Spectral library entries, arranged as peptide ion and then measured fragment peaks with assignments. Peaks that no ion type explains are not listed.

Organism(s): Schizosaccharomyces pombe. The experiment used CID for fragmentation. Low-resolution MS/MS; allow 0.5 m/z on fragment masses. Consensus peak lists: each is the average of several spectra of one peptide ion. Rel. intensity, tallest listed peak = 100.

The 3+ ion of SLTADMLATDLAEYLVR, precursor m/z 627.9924
274.30 [74] [y2]
387.20 [22] [y3]
550.60 [56] [y4]
601.30 [19] [b6-H2O]
602.40 [48] [b12^2+]
679.40 [73] [y5]
732.40 [25] [b7]
748.40 [67] [b14^2+]
750.60 [57] [y6]
791.00 [20] [y14^2+]
796.00 [89] [b15-H2O^2+]
803.30 [19] [b8]
805.00 [80] [b15^2+]
841.40 [100] [y15^2+]
845.60 [47] [b16-H2O^2+ or y7-H2O]
854.80 [21] [b16^2+]
Probability: 0.99

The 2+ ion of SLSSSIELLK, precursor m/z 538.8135
173.10 [10] [a2]
201.10 [10] [b2]
373.20 [3] [y3]
462.20 [2] [b5]
485.20 [3] [y4-NH3]
502.20 [6] [y4]
529.80 [100] [precursor-H2O^2+]
615.50 [5] [y5]
702.50 [7] [y6]
789.40 [9] [y7]
799.40 [3] [b8-H2O]
858.60 [3] [y8-H2O]
876.50 [80] [y8]
877.60 [9] [y8 isotope]
912.50 [4] [b9-H2O]
930.40 [4] [b9]
Probability: 0.99

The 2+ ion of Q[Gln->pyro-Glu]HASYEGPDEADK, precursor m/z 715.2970
221.20 [9] [a2]
249.10 [33] [b2]
292.10 [4] [a3]
320.20 [32] [b3]
333.40 [12] [y3]
389.20 [33] [b4-H2O]
407.40 [27] [b4]
444.30 [10] [y4-H2O]
462.20 [23] [y4]
542.10 [9] [a5]
552.30 [50] [b5-H2O]
553.40 [15] [b5-H2O isotope]
560.20 [4] [y5-NH3]
570.30 [14] [b5]
671.30 [14] [a6]
674.20 [39] [y6]
675.30 [8] [y6 isotope]
681.30 [13] [b6-H2O]
699.30 [85] [b6]
706.40 [100] [precursor-H2O^2+]
731.30 [98] [y7]
732.40 [24] [y7 isotope]
756.40 [16] [b7]
757.40 [4] [b7 isotope]
860.40 [61] [y8]
861.40 [16] [y8 isotope]
968.40 [19] [b9]
969.50 [12] [b9 isotope]
1023.30 [49] [y9]
1024.30 [19] [y9 isotope]
1097.50 [19] [b10]
1098.30 [10] [b10 isotope]
1110.40 [49] [y10]
1111.50 [21] [y10 isotope]
1168.40 [13] [b11]
1181.60 [35] [y11]
1182.50 [14] [y11 isotope]
1266.50 [8] [b12-NH3]
1283.40 [21] [b12]
1284.30 [16] [b12 isotope]
Probability: 0.99